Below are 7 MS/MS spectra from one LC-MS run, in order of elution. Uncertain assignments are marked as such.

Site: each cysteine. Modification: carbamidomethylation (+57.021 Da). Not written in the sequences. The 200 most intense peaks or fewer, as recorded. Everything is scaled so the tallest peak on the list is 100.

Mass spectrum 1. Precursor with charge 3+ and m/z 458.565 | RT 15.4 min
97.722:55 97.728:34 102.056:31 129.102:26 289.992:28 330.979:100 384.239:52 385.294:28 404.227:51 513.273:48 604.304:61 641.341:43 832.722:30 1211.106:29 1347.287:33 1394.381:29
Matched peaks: 102.056: imm(E), 384.239: b3, 404.227: y3, 513.273: b4, 604.304: y5, 641.341: b5
Proposed peptide: RVQEQEAETQR
Assignment confidence: high, 85%

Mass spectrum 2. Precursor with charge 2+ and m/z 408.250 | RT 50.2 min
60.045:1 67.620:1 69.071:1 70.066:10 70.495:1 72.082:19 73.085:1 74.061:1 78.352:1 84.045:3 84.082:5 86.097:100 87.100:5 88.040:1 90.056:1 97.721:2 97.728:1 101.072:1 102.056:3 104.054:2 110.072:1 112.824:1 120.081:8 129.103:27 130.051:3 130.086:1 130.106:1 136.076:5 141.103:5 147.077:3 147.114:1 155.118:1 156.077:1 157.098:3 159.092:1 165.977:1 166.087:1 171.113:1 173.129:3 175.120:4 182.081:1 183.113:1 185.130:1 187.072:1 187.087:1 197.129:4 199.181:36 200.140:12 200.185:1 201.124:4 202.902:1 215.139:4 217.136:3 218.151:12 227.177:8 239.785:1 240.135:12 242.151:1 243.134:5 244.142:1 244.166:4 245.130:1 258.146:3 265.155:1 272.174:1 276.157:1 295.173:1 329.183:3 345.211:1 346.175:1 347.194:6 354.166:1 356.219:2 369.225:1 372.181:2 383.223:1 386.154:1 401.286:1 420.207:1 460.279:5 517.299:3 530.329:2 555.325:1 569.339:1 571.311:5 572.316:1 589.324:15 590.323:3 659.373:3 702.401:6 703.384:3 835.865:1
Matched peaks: 84.045: imm(E-H2O), 84.082: imm(K-NH3), 86.097: imm(L/I), 87.100: imm(L/I) iso1, 90.056: y1, 102.056: imm(E), 199.181: a2, 200.140: y2-H2O, 200.185: a2 iso1, 201.124: y2-NH3, 215.139: LE-CO internal, 218.151: y2, 227.177: b2, 240.135: EK-H2O internal, 243.134: LE internal, 258.146: EK internal, 329.183: y3-H2O, 347.194: y3, 354.166: EIE-H2O internal, 356.219: b3, 372.181: EIE internal, 460.279: y4, 571.311: y5-H2O, 572.316: y5-H2O iso1, 589.324: y5, 590.323: y5 iso1, 702.401: y6
Proposed peptide: LLEIEKA
Assignment confidence: high, 95%

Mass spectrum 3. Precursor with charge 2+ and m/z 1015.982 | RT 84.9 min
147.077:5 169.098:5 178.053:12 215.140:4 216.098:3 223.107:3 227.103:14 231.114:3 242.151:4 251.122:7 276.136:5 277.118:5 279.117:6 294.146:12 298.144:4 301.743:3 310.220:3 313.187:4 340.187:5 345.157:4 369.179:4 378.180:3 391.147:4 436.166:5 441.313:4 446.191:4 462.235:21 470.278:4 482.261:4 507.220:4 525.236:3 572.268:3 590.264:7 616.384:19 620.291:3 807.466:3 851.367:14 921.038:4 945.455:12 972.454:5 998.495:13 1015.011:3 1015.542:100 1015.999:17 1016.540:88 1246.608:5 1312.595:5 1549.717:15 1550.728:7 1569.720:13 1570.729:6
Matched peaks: none made
Proposed peptide: unidentified

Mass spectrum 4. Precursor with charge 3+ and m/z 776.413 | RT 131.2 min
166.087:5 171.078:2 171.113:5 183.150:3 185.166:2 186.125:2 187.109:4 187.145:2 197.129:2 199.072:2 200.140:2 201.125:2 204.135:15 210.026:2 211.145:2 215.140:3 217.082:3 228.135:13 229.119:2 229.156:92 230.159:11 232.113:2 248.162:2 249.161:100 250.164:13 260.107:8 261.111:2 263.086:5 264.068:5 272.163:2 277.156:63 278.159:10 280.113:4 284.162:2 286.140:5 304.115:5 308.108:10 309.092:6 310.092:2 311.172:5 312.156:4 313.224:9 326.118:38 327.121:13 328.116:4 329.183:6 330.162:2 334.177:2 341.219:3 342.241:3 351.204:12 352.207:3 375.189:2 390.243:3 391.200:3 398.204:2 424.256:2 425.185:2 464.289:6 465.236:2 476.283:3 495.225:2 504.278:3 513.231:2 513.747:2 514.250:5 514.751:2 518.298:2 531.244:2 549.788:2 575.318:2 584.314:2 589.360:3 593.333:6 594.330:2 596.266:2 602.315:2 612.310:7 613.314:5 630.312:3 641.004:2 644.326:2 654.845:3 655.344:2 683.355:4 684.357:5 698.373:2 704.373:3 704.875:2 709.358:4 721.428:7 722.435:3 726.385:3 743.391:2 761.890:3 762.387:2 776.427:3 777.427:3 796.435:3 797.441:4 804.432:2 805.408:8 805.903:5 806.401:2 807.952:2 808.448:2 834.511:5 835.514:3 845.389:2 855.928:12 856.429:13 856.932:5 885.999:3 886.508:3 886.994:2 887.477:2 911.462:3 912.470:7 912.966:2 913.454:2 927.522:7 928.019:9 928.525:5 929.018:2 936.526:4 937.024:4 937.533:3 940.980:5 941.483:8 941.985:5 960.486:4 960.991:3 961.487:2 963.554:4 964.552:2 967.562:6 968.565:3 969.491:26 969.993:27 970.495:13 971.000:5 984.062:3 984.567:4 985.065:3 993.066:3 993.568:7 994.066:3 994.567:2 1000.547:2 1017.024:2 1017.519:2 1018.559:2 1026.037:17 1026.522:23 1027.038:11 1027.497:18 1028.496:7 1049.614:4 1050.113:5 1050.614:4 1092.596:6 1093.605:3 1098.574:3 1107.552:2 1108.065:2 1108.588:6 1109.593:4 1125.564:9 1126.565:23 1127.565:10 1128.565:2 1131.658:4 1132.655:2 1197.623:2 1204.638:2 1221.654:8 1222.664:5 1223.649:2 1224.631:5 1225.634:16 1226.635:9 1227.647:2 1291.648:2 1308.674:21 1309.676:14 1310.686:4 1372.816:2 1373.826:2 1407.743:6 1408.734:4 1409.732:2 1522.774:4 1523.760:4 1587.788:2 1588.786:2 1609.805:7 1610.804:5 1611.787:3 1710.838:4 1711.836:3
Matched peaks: 228.135: GGI internal, 249.161: a2, 250.164: a2 iso1, 277.156: b2, 278.159: b2 iso1, 334.177: b3, 341.219: GGIL internal, 391.200: b4, 476.283: a5, 504.278: b5, 684.357: y19+++, 805.408: y14++, 805.903: y14++ iso1, 806.401: y14++ iso2, 855.928: y15++, 856.429: y15++ iso1, 856.932: y15++ iso2, 912.470: y16++, 912.966: y16++ iso1, 960.486: y17-NH3++, 960.991: y17-NH3++ iso1, 961.487: y17-NH3++ iso2, 1017.024: y19-H2O++, 1017.519: y19-H2O++ iso1, 1026.037: y19++, 1098.574: y20-H2O++, 1107.552: y20++, 1609.805: y14, 1610.804: y14 iso1, 1710.838: y15, 1711.836: y15 iso1
Proposed peptide: IYGGILTFESDWKPGMGKSLK
Assignment confidence: very low, 35%

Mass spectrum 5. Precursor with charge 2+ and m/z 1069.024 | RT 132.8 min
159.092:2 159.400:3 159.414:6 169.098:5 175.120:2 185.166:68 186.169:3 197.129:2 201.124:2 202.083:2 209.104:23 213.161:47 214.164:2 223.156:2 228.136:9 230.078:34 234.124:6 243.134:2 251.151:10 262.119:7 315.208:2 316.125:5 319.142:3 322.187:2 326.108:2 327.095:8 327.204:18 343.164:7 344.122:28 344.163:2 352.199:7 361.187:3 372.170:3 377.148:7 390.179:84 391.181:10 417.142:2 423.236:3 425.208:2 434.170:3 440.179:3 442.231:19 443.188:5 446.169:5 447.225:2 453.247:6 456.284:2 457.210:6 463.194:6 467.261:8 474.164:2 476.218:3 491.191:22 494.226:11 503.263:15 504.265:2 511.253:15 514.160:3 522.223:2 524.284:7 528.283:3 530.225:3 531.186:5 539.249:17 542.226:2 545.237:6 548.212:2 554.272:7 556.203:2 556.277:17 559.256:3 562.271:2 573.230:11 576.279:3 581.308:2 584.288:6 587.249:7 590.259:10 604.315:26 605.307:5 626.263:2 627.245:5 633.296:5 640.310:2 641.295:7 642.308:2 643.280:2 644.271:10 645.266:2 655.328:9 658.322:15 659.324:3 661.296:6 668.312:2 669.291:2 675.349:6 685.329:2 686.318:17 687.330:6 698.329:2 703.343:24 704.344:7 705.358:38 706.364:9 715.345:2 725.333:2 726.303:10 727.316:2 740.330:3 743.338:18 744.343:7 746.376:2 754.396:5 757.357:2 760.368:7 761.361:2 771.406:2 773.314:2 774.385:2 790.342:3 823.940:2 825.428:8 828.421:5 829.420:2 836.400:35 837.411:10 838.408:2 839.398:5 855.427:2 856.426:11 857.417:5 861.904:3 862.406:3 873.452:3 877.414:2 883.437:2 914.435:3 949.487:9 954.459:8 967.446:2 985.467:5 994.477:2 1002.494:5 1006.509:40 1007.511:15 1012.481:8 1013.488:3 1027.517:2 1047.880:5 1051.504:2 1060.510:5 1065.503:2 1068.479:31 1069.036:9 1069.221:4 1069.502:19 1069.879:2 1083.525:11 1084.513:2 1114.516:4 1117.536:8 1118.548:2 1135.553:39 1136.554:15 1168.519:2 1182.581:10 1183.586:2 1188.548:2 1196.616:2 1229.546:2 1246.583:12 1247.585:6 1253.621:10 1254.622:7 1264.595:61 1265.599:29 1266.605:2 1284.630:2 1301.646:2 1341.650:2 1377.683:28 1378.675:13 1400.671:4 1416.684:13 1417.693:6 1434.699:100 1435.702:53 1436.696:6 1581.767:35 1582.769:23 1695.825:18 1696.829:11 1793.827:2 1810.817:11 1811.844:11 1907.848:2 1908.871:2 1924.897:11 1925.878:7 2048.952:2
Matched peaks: none made
Proposed peptide: unassigned

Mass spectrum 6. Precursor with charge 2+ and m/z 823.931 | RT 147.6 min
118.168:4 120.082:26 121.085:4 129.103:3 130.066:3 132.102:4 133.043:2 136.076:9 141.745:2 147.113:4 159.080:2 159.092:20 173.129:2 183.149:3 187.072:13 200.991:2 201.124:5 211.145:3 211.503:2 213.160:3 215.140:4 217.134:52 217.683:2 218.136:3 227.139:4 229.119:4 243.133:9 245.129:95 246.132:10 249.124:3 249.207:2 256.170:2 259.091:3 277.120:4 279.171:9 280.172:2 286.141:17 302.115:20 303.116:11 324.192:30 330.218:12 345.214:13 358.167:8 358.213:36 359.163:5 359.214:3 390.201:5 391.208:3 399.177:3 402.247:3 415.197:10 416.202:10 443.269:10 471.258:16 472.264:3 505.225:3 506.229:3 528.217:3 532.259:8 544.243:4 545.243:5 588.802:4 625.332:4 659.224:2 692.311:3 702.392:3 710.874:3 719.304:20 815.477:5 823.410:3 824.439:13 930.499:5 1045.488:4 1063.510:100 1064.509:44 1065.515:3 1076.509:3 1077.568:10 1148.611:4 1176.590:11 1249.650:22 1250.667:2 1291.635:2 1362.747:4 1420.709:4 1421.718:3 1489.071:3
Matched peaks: 120.082: imm(F), 121.085: imm(F) iso1, 129.103: y1-H2O, 147.113: y1, 227.139: b2, 324.192: b3, 345.214: y3, 358.213: LPF internal, 359.214: LPF internal iso1, 443.269: a4, 471.258: b4, 472.264: b4 iso1, 532.259: y10++, 588.802: y11++, 1045.488: y10-H2O, 1063.510: y10, 1064.509: y10 iso1, 1065.515: y10 iso2, 1176.590: y11, 1420.709: y13, 1421.718: y13 iso1
Proposed peptide: [Acetyl]-ALPFLPGNSFTDPTK
Assignment confidence: moderate, 80%

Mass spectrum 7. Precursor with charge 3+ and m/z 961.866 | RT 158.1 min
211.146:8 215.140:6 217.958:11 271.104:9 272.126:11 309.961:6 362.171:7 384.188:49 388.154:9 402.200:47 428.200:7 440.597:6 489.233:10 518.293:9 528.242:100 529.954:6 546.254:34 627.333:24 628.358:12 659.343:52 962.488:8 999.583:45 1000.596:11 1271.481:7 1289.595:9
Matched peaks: none made
Proposed peptide: no reliable match

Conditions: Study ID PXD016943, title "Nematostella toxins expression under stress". Sample species: Nematostella vectensis. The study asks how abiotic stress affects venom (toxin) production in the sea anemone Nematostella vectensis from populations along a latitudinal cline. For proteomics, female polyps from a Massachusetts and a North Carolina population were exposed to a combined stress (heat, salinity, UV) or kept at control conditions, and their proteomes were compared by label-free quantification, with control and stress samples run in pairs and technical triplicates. Sample details: material: whole polyps (3 females pooled); strain: North Carolina population; treatment: control (20 °C, normal conditions). The protein sample was treated with trypsin for digestion. Fragmentation was carried out by HCD, with Q Exactive as the instrument.